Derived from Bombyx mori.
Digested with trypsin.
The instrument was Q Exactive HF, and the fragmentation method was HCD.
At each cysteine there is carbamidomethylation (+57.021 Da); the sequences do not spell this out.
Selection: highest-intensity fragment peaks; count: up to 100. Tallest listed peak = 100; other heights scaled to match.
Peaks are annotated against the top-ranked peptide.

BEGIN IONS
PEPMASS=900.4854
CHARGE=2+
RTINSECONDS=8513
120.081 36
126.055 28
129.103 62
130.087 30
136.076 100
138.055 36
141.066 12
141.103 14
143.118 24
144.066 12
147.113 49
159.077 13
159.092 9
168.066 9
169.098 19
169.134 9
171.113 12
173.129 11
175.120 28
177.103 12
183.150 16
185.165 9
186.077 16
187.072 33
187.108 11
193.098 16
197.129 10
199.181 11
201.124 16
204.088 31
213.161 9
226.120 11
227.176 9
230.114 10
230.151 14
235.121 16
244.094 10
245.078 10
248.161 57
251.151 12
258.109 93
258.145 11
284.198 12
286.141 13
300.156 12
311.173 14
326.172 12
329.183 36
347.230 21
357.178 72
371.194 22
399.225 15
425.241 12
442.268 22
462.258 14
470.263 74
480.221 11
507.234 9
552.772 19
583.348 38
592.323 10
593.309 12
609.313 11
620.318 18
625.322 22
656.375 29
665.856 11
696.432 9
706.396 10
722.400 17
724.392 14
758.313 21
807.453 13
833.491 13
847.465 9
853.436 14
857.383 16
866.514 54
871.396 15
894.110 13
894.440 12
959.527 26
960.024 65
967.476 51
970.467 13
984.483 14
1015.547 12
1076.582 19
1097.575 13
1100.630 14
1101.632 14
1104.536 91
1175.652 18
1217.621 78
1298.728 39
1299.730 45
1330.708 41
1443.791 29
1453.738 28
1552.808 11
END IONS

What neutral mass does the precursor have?
1798.956 Da, where the mass equals 2 times (m/z − 1.00728).

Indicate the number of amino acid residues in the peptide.
Number of residues: 16.

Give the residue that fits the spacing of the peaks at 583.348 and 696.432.
For a gap of 113.084, the match is leucine or isoleucine (L/I), with residue mass 113.084.

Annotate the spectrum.
Imm-Y 136.076; b3 258.109; y9 1104.536; y10 1217.621; b5 470.263; b4 357.178; y1-H2O 129.103; y2 248.161; y8 967.476; y1 147.113; y11 1330.708; b6 583.348; a4 329.183; b2 187.072; y1-NH3 130.087; y12 1443.791; b13 1453.738; internal-AV-CO 143.118; a5 442.268; y5 625.322; y3 347.230; y9^2 552.772; b10 1076.582; b11 1175.652; y12^2 722.400; internal-VT 201.124; internal-DAVL 399.225; y4 462.258; y2-H2O 230.151; y7 853.436; y6 724.392; y14^2 807.453; b8 833.491; a2 159.077; internal-DAV 286.141; internal-IH 251.151; internal-AV 171.113; internal-AVL 284.198; internal-HNEV 480.221; internal-LI-CO 199.181; b14 1552.808; y10^2 609.313; y11^2 665.856; internal-VT-CO 173.129; internal-NE 244.094; a3 230.114; b7 696.432; internal-LI 227.176; internal-VL-CO 185.165; internal-VL 213.161

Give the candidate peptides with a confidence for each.
ADAVLIIHNEVYDVTK, 0.99

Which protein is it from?
Cytochrome b5 (A0A8R2API1), residues 20 to 35.